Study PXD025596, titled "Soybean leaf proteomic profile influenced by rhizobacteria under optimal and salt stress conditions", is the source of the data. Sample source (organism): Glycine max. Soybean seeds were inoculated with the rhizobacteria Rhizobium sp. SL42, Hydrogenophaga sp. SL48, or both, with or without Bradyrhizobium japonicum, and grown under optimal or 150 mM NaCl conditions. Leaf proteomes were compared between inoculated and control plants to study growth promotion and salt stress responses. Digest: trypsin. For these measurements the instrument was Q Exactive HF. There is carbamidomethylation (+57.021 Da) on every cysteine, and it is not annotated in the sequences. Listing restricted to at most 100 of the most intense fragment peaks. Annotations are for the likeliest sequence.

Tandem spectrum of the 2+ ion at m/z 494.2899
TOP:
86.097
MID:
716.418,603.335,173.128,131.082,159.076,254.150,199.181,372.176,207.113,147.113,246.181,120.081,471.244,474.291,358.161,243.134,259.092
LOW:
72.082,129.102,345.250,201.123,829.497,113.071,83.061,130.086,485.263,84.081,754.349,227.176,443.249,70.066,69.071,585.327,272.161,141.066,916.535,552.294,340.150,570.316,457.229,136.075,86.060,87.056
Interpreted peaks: 86.097: imm(L/I), 716.418: y6, 603.335: y5, 173.128: int(SI-CO), 131.082: a2, 159.076: b2, 254.150: b3-H2O, 199.181: int(II-CO), 372.176: int(IEE), 147.113: y1, 246.181: y2, 471.244: int(IEEV), 474.291: y4, 358.161: int(EEV), 243.134: int(IE), 259.092: int(EE), 72.082: imm(V), 129.102: y1-H2O, 345.250: y3, 201.123: int(SI), 829.497: y7, 130.086: y1-NH3, 485.263: int(IIEE), 84.081: imm(K-NH3), 227.176: int(II), 443.249: int(SIIE), 585.327: y5-H2O, 272.161: b3, 141.066: b2-H2O, 916.535: y8, 340.150: int(EEV-H2O), 457.229: int(EEVV)
Candidate peptides: {"ASIIEEVVK": 0.99}
Mods: none | Mass error: +0.4 ppm | Explained intensity: 89% | Cleavages seen: 8 of 8 | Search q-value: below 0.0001 | Organism: Glycine max | Observed mass: 986.565 Da | Order taken from the database: none